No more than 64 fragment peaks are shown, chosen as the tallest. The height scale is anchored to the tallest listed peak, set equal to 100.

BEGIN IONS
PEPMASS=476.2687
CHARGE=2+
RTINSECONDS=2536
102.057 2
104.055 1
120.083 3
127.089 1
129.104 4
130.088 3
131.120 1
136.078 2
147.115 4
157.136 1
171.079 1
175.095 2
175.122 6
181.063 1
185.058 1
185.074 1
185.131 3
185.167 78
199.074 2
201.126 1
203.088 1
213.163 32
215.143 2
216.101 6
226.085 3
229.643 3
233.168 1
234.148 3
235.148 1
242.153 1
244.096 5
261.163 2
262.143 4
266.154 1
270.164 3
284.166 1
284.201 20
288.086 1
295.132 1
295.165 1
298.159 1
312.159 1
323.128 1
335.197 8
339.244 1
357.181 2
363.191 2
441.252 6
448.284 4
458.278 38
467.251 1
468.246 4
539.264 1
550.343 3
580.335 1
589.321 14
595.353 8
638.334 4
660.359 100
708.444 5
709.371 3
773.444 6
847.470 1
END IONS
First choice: NELFITSK
Conf.: fairly high, 90%
Modified residues: none | Theoretical neutral mass: 950.5073 Da | Precursor mass error: +16.3 ppm | Backbone bonds with an ion: 6 of 7 | Source protein: Aldo/keto reductase (ytbE, A0A1D2LK16) | Measured neutral mass: 950.523 Da | Residues whose order the peaks leave open: N1-E2
Identified fragments: {"y1 +K": 147.115, "y2 +S": 234.148, "y3 +T": 335.197, "y4 +I": 448.284, "y5 +F": 595.353, "y6 +L": 708.444, "b2 +NE": 244.096, "b3 +L": 357.181, "y1-18": 129.104, "y1-17": 130.088, "b2-18": 226.085, "a2": 216.101, "imm(E)": 102.057, "imm(F)": 120.083}

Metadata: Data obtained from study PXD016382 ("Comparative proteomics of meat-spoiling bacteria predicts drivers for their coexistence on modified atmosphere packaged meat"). The sample: material: bacterial cells; medium: meat simulation medium; time: exponential growth phase. Proteolysis was carried out with trypsin. Instrument used: Q Exactive HF-X. Fragmentation used: HCD.